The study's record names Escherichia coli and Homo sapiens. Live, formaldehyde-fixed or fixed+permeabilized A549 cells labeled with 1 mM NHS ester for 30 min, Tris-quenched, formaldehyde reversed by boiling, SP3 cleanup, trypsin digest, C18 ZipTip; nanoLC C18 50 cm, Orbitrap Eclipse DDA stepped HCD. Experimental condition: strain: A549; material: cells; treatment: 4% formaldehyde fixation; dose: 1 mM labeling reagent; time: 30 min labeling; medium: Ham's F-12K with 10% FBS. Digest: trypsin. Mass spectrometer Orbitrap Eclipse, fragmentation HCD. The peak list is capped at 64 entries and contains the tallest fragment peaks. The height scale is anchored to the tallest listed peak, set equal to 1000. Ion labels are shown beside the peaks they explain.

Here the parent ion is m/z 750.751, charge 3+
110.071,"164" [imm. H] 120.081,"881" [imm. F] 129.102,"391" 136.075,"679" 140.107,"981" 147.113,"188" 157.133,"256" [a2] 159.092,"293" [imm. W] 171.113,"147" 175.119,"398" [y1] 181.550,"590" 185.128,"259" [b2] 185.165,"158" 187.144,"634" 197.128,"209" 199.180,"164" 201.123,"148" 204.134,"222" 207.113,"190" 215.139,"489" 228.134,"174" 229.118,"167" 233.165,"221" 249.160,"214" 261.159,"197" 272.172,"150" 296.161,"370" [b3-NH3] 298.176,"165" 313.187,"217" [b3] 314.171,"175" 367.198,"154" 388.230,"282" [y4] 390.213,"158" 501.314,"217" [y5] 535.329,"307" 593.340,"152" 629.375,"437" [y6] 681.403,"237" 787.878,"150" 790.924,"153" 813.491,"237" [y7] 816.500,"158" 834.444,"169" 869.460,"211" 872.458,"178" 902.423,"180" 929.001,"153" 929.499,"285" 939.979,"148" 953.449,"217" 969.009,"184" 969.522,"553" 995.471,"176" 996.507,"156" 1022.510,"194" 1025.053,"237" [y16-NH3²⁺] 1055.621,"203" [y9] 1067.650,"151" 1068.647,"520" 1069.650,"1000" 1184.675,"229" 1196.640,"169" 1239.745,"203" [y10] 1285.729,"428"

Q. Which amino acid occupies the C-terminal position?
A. Arginine [R].

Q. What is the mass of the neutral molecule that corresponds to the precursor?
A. The expression (m/z − 1.00728) × 3 evaluates to 2249.231 Da.

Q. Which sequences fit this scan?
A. {"LAQFVEHWK[+56.0262]ELK[+56.0262]QLAAAR": "high"}

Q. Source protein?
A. Spectrin alpha chain, non-erythrocytic 1 (SPTAN1, Q13813, Homo sapiens), residues 1845 to 1862.

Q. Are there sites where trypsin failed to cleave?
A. Zero missed sites.

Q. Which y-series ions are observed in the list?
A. y1, y4, y5, y6, y7, y9 and y10.

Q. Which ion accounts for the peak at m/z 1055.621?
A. The signal at m/z 1055.621 corresponds to y9, namely the last 9 residues (ELKQLAAAR), charge 1+.